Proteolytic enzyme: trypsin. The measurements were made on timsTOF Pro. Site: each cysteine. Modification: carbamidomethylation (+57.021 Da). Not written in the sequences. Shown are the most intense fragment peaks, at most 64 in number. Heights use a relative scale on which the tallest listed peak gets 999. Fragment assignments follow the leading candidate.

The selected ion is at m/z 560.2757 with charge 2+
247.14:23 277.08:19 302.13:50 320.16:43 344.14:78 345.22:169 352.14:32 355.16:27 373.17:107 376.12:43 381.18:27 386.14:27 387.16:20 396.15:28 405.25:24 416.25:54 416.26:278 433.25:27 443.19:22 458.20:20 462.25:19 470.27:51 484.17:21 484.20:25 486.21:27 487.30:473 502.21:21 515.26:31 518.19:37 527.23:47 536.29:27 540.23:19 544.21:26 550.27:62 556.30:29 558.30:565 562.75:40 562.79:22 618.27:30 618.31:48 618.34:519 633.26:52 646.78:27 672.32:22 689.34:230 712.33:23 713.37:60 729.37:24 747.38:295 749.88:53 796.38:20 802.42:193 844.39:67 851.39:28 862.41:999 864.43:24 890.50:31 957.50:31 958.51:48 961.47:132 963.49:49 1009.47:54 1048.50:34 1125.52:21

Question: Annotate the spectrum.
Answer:
  345.22 y3
  416.26 y4
  487.30 y5
  618.34 y6
  747.38 y7
  862.41 y8
  961.47 y9
  1048.50 y10
  373.17 b4
  502.21 b5
  633.26 b6
  470.27 y5-NH3
  729.37 y7-H2O
  844.39 y8-H2O
  355.16 b4-H2O
  484.20 b5-H2O
  302.13 int SVD
  344.14 int VDE
  376.12 int DEM

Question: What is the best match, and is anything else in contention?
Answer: ASVDEMAAGLR [very high]

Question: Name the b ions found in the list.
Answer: b4, b5 and b6.

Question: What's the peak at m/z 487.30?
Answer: m/z 487.30 is due to y5, that is, the last 5 residues (AAGLR), charge 1+.

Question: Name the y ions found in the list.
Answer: y3, y4, y5, y6, y7, y8, y9 and y10.

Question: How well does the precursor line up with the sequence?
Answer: Calculated m/z: 560.2768; error: -1.9 ppm.